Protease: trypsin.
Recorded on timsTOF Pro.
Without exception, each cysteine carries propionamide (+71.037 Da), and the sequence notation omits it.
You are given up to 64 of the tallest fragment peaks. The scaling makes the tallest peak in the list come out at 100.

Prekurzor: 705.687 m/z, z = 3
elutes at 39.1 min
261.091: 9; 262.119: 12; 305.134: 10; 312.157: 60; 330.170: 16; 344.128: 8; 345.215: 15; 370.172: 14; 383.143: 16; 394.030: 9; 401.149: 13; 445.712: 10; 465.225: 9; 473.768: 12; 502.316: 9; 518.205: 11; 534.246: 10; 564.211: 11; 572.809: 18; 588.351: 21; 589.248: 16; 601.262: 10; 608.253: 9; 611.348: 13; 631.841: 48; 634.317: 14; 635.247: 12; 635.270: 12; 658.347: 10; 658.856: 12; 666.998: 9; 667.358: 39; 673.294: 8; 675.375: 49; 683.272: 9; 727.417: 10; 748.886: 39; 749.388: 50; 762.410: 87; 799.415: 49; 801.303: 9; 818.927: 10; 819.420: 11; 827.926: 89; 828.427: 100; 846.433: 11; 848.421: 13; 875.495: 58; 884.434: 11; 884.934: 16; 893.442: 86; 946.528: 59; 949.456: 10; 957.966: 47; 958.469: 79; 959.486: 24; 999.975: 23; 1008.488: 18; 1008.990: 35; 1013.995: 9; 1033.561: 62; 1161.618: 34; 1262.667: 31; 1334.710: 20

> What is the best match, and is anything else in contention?
VTEMGTYATQSALSSSRPTK (secure)

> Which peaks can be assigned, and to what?
261.091 (internal EM) | 312.157 (b3-H2O) | 330.170 (b3) | 345.215 (y3) | 473.768 (y9++) | 572.809 (y11-NH3++) | 588.351 (y5) | 601.262 (b6-H2O) | 631.841 (y12++) | 658.347 (y6-NH3) | 658.856 (y13-NH3++) | 667.358 (y13++) | 675.375 (y6) | 748.886 (y14++) | 749.388 (y14++ isotope) | 762.410 (y7) | 799.415 (y15++) | 818.927 (y16-H2O++) | 819.420 (y16-NH3++) | 827.926 (y16++) | 828.427 (y16++ isotope) | 875.495 (y8) | 884.434 (y17-H2O++) | 884.934 (y17-NH3++) | 893.442 (y17++) | 946.528 (y9) | 949.456 (y18-NH3++) | 957.966 (y18++) | 958.469 (y18++ isotope) | 999.975 (y19-NH3++) | 1008.488 (y19++) | 1008.990 (y19++ isotope) | 1033.561 (y10) | 1161.618 (y11) | 1262.667 (y12)

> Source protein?
Coatomer subunit beta (COPB1, P53618), residues 515 to 534.